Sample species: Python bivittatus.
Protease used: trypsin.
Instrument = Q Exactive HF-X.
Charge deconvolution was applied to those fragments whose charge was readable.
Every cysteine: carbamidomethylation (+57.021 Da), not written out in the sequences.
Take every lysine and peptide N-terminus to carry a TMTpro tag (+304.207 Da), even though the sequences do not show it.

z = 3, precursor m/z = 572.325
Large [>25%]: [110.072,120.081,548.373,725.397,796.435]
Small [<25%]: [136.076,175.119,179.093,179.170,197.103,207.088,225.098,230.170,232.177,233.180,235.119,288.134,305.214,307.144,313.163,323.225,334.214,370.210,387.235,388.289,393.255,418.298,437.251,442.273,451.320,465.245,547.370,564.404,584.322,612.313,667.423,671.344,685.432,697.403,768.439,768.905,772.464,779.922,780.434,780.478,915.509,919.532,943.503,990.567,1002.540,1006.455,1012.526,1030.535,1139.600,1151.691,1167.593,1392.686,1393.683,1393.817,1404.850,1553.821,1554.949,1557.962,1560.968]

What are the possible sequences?
CFLAFSHPK (firm, 99%)

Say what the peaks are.
110.072 [H immonium], 120.081 [F immonium], 197.103 [internal SH-CO], 207.088 [internal SH-H2O], 225.098 [internal SH], 235.119 [internal HP], 305.214 [intact tag], 437.251 [a1], 451.320 [y1], 465.245 [b1], 548.373 [y2], 584.322 [a2], 612.313 [b2], 667.423 [y3-H2O], 685.432 [y3], 697.403 [a3], 725.397 [b3], 768.439 [a4], 772.464 [y4], 796.435 [b4], 915.509 [a5], 919.532 [y5], 943.503 [b5], 990.567 [y6], 1002.540 [a6], 1012.526 [b6-H2O], 1030.535 [b6], 1139.600 [a7], 1167.593 [b7]

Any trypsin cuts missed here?
Missed sites: 0.

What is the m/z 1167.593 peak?
m/z 1167.593 is due to b7, that is, the first 7 residues (CFLAFSH), charge 1+.

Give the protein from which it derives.
Tetranectin (CLEC3B, A0A9F2Q3Q6), residues 79 to 87.